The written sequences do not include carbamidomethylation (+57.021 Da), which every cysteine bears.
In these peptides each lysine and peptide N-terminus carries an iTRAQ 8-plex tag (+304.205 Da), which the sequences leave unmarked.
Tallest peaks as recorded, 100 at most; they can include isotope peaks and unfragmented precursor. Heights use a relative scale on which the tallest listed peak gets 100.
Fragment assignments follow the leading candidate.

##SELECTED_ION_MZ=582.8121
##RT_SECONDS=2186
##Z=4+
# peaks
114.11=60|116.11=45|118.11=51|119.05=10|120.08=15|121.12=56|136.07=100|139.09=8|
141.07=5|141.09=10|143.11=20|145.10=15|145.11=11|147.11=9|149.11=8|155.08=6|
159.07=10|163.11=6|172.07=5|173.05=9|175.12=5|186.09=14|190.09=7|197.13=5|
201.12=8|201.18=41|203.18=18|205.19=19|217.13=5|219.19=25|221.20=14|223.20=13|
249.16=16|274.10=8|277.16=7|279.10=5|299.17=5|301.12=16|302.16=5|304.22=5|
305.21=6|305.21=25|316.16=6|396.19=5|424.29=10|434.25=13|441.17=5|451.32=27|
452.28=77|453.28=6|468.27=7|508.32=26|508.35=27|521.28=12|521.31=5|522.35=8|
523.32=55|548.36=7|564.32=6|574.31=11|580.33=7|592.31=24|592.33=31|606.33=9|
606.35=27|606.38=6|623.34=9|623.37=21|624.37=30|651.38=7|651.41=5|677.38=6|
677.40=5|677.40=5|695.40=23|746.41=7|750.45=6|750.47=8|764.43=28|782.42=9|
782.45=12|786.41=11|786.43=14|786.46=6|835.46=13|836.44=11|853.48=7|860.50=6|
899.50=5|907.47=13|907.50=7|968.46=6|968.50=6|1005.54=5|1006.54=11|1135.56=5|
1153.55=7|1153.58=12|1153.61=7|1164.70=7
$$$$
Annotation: 451.32: y1 +K, 508.35: y2 +G, 623.37: y3 +D, 786.43: y4 +Y, 899.50: y5 +I, 452.28: b1 +F, 523.32: b2 +A, 624.37: b3 +T, 695.40: b4 +A, 782.45: b5 +S, 853.48: b6 +A, 968.50: b7 +D, 1153.58: b9 +GQ, 606.35: b3-H2O, 677.40: b4-H2O, 764.43: b5-H2O, 835.46: b6-H2O, 1135.56: b9-H2O, 424.29: a1, 141.07: internal AS-H2O, 159.07: internal AS, 173.05: internal DG, 186.09: internal GQ, 249.16: internal IY-CO, 274.10: internal SAD, 277.16: internal IY, 279.10: internal YD, 299.17: internal GQI, 301.12: internal DGQ, 136.07: immonium Y, 305.21: cleaved tag, 114.11: reporter, 116.11: reporter, 118.11: reporter, 121.12: reporter, 453.28: b1 isotope
Best match: FATASADGQIYIYDGK, 99%
Chemical formula: C92[13C]14H162N24[15N]2O32
Calculated mass: 2327.2259 Da
Mass error: -2.8 ppm

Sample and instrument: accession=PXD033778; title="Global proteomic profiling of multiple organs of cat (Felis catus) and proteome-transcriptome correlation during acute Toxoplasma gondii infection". Sample origin: Felis catus. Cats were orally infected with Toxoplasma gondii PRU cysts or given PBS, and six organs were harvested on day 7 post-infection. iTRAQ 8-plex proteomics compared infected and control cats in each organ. Tissue lysed in urea/thiourea, trypsin digestion, 8-plex iTRAQ labelling, SCX into 20 fractions, nanoLC on C18, TripleTOF 5600 data-dependent acquisition. Experimental condition: time: 7 days post-infection. Proteolysis was carried out with trypsin. Spectrometer: TripleTOF 5600.